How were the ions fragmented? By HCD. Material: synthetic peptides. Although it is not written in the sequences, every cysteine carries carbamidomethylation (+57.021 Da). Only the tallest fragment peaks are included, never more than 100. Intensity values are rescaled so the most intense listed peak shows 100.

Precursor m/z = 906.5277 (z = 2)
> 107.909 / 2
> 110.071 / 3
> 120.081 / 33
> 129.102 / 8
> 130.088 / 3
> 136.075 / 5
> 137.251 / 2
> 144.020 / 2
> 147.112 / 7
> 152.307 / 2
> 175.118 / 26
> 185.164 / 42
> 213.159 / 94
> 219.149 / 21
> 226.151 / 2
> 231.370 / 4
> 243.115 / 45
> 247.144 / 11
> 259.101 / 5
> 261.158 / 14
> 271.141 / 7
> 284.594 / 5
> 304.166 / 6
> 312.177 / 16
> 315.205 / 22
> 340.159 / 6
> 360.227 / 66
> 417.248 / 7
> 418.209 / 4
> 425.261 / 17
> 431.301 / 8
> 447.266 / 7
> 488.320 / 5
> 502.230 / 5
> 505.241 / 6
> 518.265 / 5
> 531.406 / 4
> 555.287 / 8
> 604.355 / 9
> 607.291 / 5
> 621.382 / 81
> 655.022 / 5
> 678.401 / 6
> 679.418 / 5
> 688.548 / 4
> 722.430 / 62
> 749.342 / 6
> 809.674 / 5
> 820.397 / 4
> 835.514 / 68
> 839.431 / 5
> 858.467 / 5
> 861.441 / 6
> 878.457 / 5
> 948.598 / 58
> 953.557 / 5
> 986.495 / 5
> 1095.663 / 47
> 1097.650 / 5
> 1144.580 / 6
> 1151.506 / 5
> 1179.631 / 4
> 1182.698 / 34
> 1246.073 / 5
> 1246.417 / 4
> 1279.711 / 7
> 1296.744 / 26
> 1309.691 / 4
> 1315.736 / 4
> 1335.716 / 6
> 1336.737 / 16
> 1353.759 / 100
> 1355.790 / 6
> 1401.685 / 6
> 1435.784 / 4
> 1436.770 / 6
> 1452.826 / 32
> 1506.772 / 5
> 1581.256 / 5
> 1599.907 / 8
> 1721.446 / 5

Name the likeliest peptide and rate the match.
{"VLFVGNSFLLTPVLHR": "99%"}

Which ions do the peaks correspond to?
1353.76 (y12) | 213.16 (b2) | 621.38 (y5) | 835.51 (y7) | 360.23 (b3) | 722.43 (y6) | 948.60 (y8) | 1095.66 (y9) | 185.16 (a2) | 1182.70 (y10) | 120.08 (imm F) | 1452.83 (y13) | 175.12 (y1) | 1296.74 (y11) | 219.15 (int FV-CO) | 425.26 (y3) | 1336.74 (y12-NH3) | 312.18 (y2) | 261.16 (int LF) | 247.14 (int FV) | 604.36 (y5-NH3) | 1599.91 (y14) | 271.14 (int VGN) | 1279.71 (y11-NH3) | 417.25 (int LFVG) | 304.17 (int FVG) | 259.10 (int GNS) | 418.21 (int FVGN) | 110.07 (imm H)

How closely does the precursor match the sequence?
The calculated m/z is 906.5302, so the error is -2.7 ppm.

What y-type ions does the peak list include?
y1, y2, y3, y5, y6, y7, y8, y9, y10, y11, y12, y13 and y14.

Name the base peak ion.
The peak at m/z 1353.759 is y12: the last 12 residues (GNSFLLTPVLHR), charge 1+.

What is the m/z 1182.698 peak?
m/z 1182.698 = y10; the last 10 residues (SFLLTPVLHR), charge 1+.